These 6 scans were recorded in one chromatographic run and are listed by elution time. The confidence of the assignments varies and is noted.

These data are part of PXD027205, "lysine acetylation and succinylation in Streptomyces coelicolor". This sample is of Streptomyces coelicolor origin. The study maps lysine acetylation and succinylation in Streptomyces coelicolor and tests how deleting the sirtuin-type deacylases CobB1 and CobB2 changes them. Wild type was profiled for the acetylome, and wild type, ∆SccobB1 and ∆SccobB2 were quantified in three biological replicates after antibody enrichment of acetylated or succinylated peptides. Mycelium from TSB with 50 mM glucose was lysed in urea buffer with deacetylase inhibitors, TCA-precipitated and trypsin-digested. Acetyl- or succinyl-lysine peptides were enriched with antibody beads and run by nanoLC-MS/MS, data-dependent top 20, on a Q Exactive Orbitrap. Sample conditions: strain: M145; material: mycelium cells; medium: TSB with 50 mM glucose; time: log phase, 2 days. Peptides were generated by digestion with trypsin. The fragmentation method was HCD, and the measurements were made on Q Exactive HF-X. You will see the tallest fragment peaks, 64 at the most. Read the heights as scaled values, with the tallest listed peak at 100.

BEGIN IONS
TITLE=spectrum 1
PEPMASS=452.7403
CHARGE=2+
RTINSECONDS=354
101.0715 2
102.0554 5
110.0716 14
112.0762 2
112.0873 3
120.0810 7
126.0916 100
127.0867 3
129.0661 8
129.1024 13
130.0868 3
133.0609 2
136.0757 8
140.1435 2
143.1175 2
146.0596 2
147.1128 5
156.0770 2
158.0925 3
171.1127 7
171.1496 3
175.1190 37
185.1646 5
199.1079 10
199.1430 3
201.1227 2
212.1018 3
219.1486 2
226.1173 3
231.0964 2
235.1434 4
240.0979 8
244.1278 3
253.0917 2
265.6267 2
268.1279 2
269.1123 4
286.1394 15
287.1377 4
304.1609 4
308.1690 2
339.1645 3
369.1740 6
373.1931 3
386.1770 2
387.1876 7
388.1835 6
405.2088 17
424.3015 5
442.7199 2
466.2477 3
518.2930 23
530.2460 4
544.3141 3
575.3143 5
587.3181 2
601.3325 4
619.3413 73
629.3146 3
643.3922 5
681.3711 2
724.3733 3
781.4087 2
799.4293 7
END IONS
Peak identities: y1 +R 175.12; y2 +E 304.16; y3 +T 405.21; y4 +L 518.29; y5 +T 619.34; b2 +DK[Acetyl] 286.14; b3 +T 387.19; y1-NH3 158.09; y2-NH3 287.14; y3-NH3 388.18; y5-H2O 601.33; b2-H2O 268.13; b2-NH3 269.11; b3-H2O 369.17; internal-TE 231.10; immonium E 102.06; immonium R-NH3 112.09; immonium K(ac)-NH3 126.09; immonium K(ac) 143.12
Potential peptides:
- DK[Acetyl]TLTER	0.95
Formula: C37H65N11O15
Precursor mass error: -0.1 ppm
Cleavages seen: 5 of 6

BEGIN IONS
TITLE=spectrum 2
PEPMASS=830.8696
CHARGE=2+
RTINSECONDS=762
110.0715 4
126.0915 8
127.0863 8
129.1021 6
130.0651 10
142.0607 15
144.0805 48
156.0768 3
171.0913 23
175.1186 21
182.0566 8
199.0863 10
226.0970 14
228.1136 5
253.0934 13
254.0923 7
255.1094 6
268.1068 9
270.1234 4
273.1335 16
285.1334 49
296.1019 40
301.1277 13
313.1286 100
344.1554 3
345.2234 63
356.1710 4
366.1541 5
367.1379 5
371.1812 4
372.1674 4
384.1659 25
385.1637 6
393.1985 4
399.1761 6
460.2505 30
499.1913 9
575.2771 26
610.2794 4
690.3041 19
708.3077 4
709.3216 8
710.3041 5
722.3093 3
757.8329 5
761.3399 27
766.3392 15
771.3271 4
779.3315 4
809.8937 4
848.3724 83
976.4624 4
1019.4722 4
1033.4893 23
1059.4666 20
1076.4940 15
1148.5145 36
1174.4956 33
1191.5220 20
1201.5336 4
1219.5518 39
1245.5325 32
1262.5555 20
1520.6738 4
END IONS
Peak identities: no assignments
Potential peptides: none found

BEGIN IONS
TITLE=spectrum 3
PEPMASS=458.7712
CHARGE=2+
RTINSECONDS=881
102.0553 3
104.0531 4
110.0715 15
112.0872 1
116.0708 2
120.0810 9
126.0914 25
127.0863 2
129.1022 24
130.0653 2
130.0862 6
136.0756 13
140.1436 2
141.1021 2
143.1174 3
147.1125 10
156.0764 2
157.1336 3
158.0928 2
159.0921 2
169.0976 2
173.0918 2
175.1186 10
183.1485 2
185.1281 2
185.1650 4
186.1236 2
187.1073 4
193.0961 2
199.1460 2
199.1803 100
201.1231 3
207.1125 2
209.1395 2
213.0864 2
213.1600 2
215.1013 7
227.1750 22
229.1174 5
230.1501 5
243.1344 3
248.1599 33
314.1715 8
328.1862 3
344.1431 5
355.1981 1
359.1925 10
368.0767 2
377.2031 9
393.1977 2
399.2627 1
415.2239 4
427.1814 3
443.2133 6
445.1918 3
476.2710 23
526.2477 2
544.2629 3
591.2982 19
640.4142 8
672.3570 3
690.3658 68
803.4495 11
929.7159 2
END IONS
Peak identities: y1 +K 147.11; y2 +T 248.16; y3 +E 377.20; y4 +V 476.27; y5 +D 591.30; y6 +V 690.37; y7 +I 803.45; b2 +LI 227.18; y1-H2O 129.10; y1-NH3 130.09; y2-H2O 230.15; y3-H2O 359.19; y6-H2O 672.36; a2 199.18; internal-IV-CO 185.17; internal-VD-CO 187.11; internal-VE-CO 201.12; internal-IV 213.16; internal-VD 215.10; internal-VE 229.12; internal-VDV 314.17; internal-IVD 328.19; internal-DVE 344.14; internal-VDVE 443.21; internal-DVET 445.19; immonium E 102.06
Potential peptides:
- LIVDVETK	0.99
Formula: C41H73N9O14
Precursor mass error: +0.2 ppm
Cleavages seen: 7 of 7

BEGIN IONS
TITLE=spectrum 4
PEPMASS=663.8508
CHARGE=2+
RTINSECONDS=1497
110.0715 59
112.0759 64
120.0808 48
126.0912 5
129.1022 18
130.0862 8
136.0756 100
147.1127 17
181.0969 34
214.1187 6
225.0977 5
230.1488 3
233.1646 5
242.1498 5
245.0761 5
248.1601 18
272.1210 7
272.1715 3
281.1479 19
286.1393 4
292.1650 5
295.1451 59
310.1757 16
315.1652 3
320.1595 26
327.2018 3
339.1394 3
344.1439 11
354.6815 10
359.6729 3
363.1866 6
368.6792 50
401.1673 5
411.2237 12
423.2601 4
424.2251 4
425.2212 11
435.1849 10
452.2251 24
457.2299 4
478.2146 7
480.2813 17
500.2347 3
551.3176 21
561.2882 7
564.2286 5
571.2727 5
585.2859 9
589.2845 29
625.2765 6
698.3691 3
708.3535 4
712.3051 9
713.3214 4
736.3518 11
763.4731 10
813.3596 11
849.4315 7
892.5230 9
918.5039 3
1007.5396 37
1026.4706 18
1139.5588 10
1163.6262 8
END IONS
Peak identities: no assignments
Potential peptides: no reliable match

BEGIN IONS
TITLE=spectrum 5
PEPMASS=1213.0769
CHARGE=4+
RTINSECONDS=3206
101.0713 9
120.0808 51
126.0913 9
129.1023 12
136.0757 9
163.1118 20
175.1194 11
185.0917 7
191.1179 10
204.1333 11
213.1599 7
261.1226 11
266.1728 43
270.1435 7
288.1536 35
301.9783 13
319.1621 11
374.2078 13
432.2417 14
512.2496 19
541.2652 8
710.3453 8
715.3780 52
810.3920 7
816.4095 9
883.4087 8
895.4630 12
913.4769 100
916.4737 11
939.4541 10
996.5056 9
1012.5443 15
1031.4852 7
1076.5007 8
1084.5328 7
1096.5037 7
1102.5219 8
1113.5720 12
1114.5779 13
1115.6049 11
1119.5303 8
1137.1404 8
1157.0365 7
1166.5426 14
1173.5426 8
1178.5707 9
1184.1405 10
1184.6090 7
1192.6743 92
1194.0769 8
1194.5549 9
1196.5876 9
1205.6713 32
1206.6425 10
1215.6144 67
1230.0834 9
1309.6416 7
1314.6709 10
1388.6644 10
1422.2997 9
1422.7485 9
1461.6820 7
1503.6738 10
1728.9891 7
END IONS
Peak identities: no assignments
Potential peptides: not identified

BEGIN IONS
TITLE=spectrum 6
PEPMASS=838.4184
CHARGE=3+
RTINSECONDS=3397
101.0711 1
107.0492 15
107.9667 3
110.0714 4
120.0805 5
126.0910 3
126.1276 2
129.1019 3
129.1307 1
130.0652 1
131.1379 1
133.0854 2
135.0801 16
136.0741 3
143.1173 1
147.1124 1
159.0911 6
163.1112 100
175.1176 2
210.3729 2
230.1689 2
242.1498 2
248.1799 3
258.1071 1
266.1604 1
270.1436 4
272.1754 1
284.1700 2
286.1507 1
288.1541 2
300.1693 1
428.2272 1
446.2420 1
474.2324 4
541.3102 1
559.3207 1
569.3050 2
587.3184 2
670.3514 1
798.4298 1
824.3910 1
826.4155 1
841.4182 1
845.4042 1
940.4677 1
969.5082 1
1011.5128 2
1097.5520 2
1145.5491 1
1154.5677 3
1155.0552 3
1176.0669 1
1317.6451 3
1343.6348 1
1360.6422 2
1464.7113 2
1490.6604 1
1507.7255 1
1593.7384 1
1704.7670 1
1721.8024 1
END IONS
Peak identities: no assignments
Potential peptides: no confident match